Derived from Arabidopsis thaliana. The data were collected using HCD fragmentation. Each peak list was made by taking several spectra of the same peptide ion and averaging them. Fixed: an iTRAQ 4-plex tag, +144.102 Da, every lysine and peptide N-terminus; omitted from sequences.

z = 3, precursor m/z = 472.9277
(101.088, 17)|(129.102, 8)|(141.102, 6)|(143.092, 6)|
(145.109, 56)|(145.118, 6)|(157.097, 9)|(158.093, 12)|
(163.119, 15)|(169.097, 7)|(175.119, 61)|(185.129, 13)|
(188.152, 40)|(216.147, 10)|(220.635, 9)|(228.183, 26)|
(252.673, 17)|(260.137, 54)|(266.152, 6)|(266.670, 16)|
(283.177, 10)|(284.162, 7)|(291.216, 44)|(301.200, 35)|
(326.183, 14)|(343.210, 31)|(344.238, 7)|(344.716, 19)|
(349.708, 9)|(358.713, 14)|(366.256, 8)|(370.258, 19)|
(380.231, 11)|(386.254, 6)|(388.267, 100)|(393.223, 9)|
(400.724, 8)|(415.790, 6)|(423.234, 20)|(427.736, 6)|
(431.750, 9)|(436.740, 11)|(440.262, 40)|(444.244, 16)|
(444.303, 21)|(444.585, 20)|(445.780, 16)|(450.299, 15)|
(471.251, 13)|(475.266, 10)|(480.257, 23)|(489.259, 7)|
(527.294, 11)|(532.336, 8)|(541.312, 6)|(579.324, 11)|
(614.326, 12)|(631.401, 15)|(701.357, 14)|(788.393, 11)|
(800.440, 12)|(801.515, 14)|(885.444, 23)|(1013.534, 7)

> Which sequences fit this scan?
  DKPSSSSPPAR, 0.99

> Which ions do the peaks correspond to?
175.119 y1
343.210 y3
440.262 y4
220.635 y4++
527.294 y5
614.326 y6
701.357 y7
788.393 y8
885.444 y9
579.324 y10++
260.137 b1
532.336 b2
266.670 b2++
358.713 b4++
489.259 b7++
158.093 y1-NH3
326.183 y3-NH3
423.234 y4-NH3
349.708 b4-H2O++
393.223 b5-H2O++
436.740 b6-H2O++
480.257 b7-H2O++
266.152 internal PPA
145.109 tag ion